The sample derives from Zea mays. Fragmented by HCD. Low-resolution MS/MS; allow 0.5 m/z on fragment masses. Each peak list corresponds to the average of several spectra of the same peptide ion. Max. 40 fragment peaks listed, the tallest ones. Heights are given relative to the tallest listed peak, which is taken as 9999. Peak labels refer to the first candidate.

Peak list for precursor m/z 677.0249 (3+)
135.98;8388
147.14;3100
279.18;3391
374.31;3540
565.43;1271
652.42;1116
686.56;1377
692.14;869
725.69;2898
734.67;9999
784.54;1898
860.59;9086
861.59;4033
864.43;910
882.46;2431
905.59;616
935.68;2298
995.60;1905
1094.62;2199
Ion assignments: 135.98 -> imm Y, 147.14 -> y1, 374.31 -> y3, 652.42 -> y18-H2O+++ or y18-NH3+++, 725.69 -> y14-H2O++, 734.67 -> y14++, 864.43 -> b9, 935.68 -> y8, 1094.62 -> b11
Best candidate: GYELVSGGTDN(+0.98)HLVLVNLK
Match confidence: medium
Competing matches: GYELVSGGTDNHLVLVN(+0.98)LK (very low)